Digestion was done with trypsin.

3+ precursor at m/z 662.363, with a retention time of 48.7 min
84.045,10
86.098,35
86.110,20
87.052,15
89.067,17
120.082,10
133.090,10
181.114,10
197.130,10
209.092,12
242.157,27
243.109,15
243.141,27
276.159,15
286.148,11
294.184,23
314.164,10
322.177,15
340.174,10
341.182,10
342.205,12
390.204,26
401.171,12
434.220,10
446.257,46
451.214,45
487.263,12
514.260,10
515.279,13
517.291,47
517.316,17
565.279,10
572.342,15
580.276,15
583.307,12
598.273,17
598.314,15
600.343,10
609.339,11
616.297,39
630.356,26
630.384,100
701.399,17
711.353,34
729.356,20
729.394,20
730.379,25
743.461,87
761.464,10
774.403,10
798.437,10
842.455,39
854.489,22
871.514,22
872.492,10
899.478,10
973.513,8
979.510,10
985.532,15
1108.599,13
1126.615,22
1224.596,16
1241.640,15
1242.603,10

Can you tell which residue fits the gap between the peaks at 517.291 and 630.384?
The step is 113.093; leucine or isoleucine (L/I) has residue mass 113.084 and matches it.

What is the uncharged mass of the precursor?
1984.067 Da [(m/z − 1.00728) × 3].

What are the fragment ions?
276.159 y2 +EK; 446.257 y4 +GL; 517.291 y5 +A; 630.384 y6 +I; 743.461 y7 +I; 871.514 y8 +Q; 616.297 b5; 729.394 b6 +I; 842.455 b7 +I; 899.478 b8 +G; 1242.603 b11 +TNQ; 854.489 y8-NH3; 1126.615 y11-NH3; 209.092 b2-H2O; 322.177 b3-H2O; 451.214 b4-H2O; 598.273 b5-H2O; 711.353 b6-H2O; 1224.596 b11-H2O; 243.109 internal-NQ; 86.098 L/I immonium; 120.082 F immonium

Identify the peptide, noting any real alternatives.
1) EPLEFIIGTNQIIAGLEK | secure, 99%

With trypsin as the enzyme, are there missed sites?
None.

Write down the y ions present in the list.
y2, y4, y5, y6, y7 and y8.

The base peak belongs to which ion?
m/z 630.384 corresponds to y6, i.e. the last 6 residues (IAGLEK), charge 1+.